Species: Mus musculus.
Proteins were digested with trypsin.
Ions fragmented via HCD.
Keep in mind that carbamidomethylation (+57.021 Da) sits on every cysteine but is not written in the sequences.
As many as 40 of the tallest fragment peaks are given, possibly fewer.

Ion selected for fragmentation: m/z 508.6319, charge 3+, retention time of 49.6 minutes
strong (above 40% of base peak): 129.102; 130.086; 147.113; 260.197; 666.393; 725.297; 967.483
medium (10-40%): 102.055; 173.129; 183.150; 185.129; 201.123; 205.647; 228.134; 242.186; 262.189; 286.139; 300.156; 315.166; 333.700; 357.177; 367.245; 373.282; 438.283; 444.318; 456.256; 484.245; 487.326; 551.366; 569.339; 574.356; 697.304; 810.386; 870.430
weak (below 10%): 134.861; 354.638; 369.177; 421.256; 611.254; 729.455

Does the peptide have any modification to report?
None to report.

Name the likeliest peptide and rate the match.
PIRALDEGDIALLK (99%)

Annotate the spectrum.
  147.113 y1
  260.197 y2
  373.282 y3
  444.318 y4
  729.455 y7
  367.245 b3
  438.283 b4
  551.366 b5
  666.393 b6
  333.700 b6++
  967.483 b9
  484.245 b9++
  129.102 y1-H2O
  130.086 y1-NH3
  242.186 y2-H2O
  421.256 b4-NH3
  183.150 a2
  185.129 int. AL
  286.139 int. GDI
  300.156 int. ALD
  357.177 int. GDIA
  456.256 int. RALD
  102.055 imm E

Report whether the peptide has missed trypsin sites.
1 skipped, after R3.

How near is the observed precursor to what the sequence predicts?
Error +1.3 ppm vs. calculated m/z 508.6312.

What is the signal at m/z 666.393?
m/z 666.393 is labelled b6, which refers to the first 6 residues (PIRALD), charge 1+.

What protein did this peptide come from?
26S proteasome regulatory subunit 7 (Psmc2, P46471), residues 21 to 34.